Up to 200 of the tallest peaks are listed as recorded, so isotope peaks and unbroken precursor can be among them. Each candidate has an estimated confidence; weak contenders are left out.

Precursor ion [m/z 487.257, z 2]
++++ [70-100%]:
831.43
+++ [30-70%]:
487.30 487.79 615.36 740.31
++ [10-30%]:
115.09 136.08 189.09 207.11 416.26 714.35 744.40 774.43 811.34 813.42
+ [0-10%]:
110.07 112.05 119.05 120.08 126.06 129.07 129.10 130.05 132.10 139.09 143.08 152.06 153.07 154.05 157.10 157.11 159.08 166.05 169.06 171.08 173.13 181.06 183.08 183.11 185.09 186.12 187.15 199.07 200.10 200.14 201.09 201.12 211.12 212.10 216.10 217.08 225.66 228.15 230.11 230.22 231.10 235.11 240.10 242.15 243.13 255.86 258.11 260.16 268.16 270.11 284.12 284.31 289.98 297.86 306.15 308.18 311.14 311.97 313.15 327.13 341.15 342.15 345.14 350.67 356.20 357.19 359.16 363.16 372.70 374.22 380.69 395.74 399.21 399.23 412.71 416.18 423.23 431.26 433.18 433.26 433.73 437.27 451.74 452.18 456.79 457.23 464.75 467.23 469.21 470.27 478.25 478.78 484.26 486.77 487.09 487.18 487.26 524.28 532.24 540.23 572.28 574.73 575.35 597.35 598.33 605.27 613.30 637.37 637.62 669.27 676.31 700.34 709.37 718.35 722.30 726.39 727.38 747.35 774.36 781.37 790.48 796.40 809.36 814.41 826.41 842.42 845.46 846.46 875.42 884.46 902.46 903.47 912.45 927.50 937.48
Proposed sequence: AASEQARQL
Probability: 0.99
Runners-up: none
Modifications: none | Molecular formula: C39H68N14O15 | Explained intensity: 49% | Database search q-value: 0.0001 | Protein's organism: Homo sapiens | Residues the ladder does not order: Q5-A6
Peaks accounted for:
- 115.09: a2
- 132.10: y1
- 143.08: b2
- 159.08: AS internal
- 189.09: SE-CO internal
- 199.07: SE-H2O internal
- 200.10: QA internal
- 212.10: b3-H2O
- 217.08: SE internal
- 228.15: AR internal
- 230.11: b3
- 240.10: EQ-H2O internal
- 242.15: y2-H2O
- 243.13: y2-NH3
- 258.11: EQ internal
- 260.16: y2
- 308.18: y5^2+
- 327.13: SEQ-H2O internal
- 341.15: b4-H2O
- 345.14: SEQ internal
- 356.20: QAR internal
- 359.16: b4
- 372.70: y6^2+
- 399.23: y3-NH3
- 412.71: b8-H2O^2+
- 416.18: ASEQ internal
- 416.26: y3
- 451.74: y8^2+
- 469.21: b5-H2O
- 470.27: y4-NH3
- 478.25: p-H2O^2+
- 484.26: QARQ internal
- 487.26: p^2+
- 598.33: y5-NH3
- 615.36: y5
- 714.35: b7
- 726.39: y6-H2O
- 727.38: y6-NH3
- 744.40: y6
- 813.42: y7-H2O
- 814.41: y7-NH3
- 831.43: y7
- 842.42: b8
- 884.46: y8-H2O
- 902.46: y8
- 903.47: y8 iso1

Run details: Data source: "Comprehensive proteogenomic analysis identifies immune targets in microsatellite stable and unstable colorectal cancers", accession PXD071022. The biological material was derived from Homo sapiens. Sample conditions: material: primary tumor tissue (colon); clinical group: colorectal adenocarcinoma; extract: HLA class I peptides (W6/32 immunoprecipitation). Was there a digestion step? No, the peptides were measured without protease treatment. The data come from Orbitrap Ascend.